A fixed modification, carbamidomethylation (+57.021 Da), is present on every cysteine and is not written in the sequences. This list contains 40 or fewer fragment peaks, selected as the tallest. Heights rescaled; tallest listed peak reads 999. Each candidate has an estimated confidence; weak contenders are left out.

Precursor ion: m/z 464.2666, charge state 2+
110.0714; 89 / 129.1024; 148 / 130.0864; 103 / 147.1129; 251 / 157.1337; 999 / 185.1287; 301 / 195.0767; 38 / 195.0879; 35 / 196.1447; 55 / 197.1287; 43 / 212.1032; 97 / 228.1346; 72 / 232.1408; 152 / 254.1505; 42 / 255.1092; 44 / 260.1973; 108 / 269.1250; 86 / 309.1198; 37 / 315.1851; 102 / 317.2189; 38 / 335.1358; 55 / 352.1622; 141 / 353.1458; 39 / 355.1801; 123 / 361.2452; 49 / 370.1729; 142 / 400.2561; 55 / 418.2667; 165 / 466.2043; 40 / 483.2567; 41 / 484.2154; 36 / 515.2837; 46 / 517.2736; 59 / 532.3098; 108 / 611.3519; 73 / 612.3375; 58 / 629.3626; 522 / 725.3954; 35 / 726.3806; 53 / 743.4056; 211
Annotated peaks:
y1 +K	147.11
y2 +I	260.20
y3 +T	361.25
y4 +G	418.27
y5 +N	532.31
y6 +P	629.36
y6++	315.19
y7 +N	743.41
b2 +AL	185.13
y1-H2O	129.10
y1-NH3	130.09
y4-H2O	400.26
y5-NH3	515.28
y6-H2O	611.35
y6-NH3	612.34
y7-H2O	725.40
y7-NH3	726.38
a2	157.13
int. NP	212.10
int. LN	228.13
int. PNG	269.13
int. PNGT	370.17
int. PNGTI	483.26
Likeliest peptide: ALNPNGTIK
Reliability: 99%
Modified residues: none
Monoisotopic mass: 926.5185 Da
Matched intensity: 78%
Backbone bonds with an ion: 7 of 8
Organism: Fusobacterium nucleatum
Neutral mass: 926.519 Da
Order not shown by the fragments: A1-L2

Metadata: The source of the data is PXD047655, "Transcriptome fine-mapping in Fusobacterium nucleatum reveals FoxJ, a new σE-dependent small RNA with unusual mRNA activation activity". Source organism: Fusobacterium nucleatum subsp. nucleatum ATCC 23726. Recorded for this sample: strain: ATCC 23726; material: cells; genome: NZ_CP028109.1. Protein digestion was performed with trypsin. Spectra from Orbitrap Fusion, fragmentation method HCD.